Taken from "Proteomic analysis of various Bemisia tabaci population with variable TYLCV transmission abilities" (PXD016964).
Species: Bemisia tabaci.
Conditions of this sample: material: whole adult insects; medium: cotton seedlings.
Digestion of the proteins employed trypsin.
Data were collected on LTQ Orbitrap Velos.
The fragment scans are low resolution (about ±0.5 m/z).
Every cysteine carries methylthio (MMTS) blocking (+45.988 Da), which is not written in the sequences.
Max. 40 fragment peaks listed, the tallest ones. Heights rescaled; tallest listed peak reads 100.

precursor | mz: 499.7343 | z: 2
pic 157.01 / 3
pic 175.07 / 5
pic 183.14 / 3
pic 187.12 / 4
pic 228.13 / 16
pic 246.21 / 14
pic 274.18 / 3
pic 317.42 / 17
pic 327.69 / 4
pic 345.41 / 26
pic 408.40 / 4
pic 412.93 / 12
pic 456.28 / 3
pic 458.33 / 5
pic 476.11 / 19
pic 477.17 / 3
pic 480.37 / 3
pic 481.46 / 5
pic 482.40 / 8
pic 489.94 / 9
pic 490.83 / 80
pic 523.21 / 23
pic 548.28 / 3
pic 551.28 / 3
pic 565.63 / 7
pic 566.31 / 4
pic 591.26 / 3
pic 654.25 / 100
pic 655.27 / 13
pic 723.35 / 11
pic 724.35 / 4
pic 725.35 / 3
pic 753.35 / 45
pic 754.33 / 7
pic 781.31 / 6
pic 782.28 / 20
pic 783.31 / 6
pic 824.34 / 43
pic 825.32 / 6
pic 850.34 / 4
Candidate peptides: {"SSAVMDNFK": "99%"}
Modified residues: none | Error: +0.2 ppm | Explained intensity: 73% | Bond coverage: 6 of 8 | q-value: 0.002
Peak identities:
m/z 523.21: y4
m/z 654.25: y5
m/z 327.69: y5^2
m/z 753.35: y6
m/z 824.34: y7
m/z 412.93: y7^2
m/z 456.28: y8^2
m/z 175.07: b2
m/z 246.21: b3
m/z 476.11: b5
m/z 591.26: b6
m/z 157.01: b2-H2O
m/z 228.13: b3-H2O
m/z 458.33: b5-H2O
m/z 490.83: precursor-H2O^2
m/z 477.17: b5 isotope
m/z 655.27: y5 isotope
m/z 754.33: y6 isotope
m/z 825.32: y7 isotope